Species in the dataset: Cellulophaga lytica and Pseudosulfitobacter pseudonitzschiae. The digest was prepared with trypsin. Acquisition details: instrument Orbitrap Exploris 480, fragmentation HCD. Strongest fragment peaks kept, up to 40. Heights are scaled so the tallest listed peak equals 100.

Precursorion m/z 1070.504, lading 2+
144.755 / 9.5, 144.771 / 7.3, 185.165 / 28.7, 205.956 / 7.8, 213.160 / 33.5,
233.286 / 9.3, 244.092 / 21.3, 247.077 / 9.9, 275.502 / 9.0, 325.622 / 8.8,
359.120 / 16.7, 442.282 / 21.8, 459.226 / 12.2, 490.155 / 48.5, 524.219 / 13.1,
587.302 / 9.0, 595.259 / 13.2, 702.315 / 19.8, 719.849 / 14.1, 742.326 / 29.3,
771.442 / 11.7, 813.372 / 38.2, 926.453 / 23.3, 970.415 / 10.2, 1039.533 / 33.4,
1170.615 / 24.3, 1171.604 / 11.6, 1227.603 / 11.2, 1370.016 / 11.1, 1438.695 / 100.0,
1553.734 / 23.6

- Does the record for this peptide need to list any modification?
  No.

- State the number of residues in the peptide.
  Length: 19 residues.

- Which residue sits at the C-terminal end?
  K, lysine.

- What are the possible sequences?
  VIMDQDPNGMILAFADMMK
Reliability: almost certain

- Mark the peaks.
  185.165 a2; 213.160 b2; 244.092 internal DQ; 247.077 internal MD; 359.120 internal DQD; 459.226 b4; 524.219 y4; 595.259 y5; 702.315 b6; 719.849 y13^2+; 742.326 y6; 813.372 y7; 926.453 y8; 970.415 b9; 1039.533 y9; 1227.603 y11; 1438.695 y13; 1553.734 y14

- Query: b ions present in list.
  b2, b4, b6 and b9.

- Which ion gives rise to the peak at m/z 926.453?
  The identity of the m/z 926.453 peak is y8: the last 8 residues (LAFADMMK), charge 1+.